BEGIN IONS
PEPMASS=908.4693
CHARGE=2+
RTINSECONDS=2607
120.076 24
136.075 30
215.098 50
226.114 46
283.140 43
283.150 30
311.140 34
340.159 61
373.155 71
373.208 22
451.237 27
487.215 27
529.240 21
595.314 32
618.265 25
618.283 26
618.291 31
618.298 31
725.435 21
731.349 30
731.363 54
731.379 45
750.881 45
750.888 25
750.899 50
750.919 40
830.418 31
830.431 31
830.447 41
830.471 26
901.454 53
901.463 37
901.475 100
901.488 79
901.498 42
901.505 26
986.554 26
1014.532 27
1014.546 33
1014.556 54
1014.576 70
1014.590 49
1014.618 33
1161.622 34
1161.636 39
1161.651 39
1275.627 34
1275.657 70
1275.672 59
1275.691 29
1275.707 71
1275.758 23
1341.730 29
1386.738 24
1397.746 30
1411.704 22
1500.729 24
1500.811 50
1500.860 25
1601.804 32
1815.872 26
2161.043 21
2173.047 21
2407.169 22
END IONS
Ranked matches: {"DVTPQNFLAVLRGDAEA": 0.99}
Molecular formula: C79H126N22O27
Cleavages seen: 9 of 16
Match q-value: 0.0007
Protein: Legumain (LGMN, Q99538)
Marked peaks:
215.098: b2
340.159: internal-PQN
451.237: y9^2
618.283: y6
731.363: y7
750.899: y14^2
830.431: y8
901.475: y9
1014.556: y10
1161.622: y11
1275.672: y12
1500.811: y14
1601.804: y15

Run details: The biological source of the sample is Homo sapiens. Recorded for this sample: run type: fraction series; strain: IHW09013; material: HLA-homozygous B lymphoblastoid cells; medium: RPMI with 15% fetal bovine serum and sodium pyruvate; extract: HLA-DQ-bound peptides (SPVL3 antibody affinity eluate); fraction: RP-HPLC fraction 26. The spectra come from peptides that were not subjected to protease digestion. Spectra from TripleTOF 5600.